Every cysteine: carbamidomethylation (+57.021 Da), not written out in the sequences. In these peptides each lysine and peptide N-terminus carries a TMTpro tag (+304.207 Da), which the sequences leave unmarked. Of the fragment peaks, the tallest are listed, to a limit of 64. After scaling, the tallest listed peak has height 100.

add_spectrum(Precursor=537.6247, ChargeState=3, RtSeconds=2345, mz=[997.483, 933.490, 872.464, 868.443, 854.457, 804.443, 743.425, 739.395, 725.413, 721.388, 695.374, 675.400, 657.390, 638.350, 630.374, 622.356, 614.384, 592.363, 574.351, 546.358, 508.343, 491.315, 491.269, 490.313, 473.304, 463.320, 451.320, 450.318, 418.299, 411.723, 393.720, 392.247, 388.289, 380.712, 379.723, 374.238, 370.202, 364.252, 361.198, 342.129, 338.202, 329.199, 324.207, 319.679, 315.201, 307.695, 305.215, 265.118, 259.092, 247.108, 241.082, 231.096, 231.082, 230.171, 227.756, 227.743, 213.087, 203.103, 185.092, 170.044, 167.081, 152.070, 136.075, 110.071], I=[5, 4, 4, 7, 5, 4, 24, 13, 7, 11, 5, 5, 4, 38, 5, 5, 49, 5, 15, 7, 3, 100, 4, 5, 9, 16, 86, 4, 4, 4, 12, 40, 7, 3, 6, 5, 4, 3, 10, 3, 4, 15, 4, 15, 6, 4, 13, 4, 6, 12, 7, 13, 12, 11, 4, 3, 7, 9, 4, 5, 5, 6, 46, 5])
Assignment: SVM[Oxidation]TEEYK
P(correct): 99%
Alternatives: none
Modifications: oxidation on M3; Chemical formula: C58[13C]14H117N11[15N]4O23S; Calculated monoisotopic mass: 1609.8519 Da; Mass error: +0.3 ppm; Source protein: Far upstream element-binding protein 1 (FUBP1, Q96AE4); Position in protein: 99-106; Observed mass: 1609.852 Da
Explained peaks: 451.320 (y1), 614.384 (y2), 307.695 (y2(2+)), 743.425 (y3), 872.464 (y4), 392.247 (b1), 491.315 (b2), 638.350 (b3), 739.395 (b4), 868.443 (b5), 997.483 (b6), 725.413 (y3-18), 854.457 (y4-18), 473.304 (b2-18), 574.351 (b3-64), 675.400 (b4-64), 721.388 (b4-18), 804.443 (b5-64), 933.490 (b6-64), 364.252 (a1), 463.320 (a2), 203.103 (internal TE-28), 213.087 (internal TE-18), 231.096 (internal TE), 241.082 (internal EE-18), 259.092 (internal EE), 136.075 (Y immonium), 305.215 (tag ion)

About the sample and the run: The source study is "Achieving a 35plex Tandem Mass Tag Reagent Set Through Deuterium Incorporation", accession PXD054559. Source species: Homo sapiens. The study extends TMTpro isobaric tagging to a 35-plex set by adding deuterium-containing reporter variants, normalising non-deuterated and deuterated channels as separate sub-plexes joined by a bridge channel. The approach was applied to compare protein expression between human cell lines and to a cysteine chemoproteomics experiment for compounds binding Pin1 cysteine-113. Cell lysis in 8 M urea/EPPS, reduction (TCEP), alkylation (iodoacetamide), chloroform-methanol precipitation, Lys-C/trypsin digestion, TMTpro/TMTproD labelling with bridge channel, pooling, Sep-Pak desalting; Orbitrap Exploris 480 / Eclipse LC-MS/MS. Peptides were produced with trypsin as the protease. Frag. method: HCD.